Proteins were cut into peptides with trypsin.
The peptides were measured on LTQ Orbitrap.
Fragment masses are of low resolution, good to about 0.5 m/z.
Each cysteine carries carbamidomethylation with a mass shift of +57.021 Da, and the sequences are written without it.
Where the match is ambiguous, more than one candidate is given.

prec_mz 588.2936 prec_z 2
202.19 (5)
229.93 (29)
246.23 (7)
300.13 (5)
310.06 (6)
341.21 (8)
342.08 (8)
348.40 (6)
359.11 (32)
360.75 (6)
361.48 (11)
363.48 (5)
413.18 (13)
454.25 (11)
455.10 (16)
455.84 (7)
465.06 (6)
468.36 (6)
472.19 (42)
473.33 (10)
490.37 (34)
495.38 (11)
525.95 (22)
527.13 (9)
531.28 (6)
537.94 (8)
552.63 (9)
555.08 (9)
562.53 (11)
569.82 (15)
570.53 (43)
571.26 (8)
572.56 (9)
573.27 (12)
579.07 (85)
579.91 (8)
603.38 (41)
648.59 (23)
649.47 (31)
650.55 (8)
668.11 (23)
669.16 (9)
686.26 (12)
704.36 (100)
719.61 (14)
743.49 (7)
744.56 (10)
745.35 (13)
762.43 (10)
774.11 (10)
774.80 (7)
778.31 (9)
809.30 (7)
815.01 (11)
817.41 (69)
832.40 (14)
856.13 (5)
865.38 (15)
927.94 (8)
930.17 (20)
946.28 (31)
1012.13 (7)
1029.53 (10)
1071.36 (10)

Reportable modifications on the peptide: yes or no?
No modification to report.

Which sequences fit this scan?
1. NDELTIEDVK (0.99)

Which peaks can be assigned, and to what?
y2 +VK (246.23); y4 +ED (490.37); y5 +I (603.38); y6 +T (704.36); y7 +L (817.41); y8 +E (946.28); y9^2+ +D (531.28); b2 +ND (229.93); b3 +E (359.11); b4 +L (472.19); b5 +T (573.27); b6 +I (686.26); b9 +EDV (1029.53); b3-H2O (341.21); b3-NH3 (342.08); b4-H2O (454.25); b4-NH3 (455.10); b5-H2O (555.08); a2 (202.19); precursor-H2O^2+ (579.07); b4 isotope (473.33)

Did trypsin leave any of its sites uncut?
No site was missed.

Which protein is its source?
Anthranilate synthase beta subunit 1, chloroplastic (ASB1, Q7XUS2), residues 113 to 122 (shared; other genes: 1).

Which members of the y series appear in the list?
y2, y4, y5, y6, y7, y8 and y9.

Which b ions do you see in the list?
b2, b3, b4, b5, b6 and b9.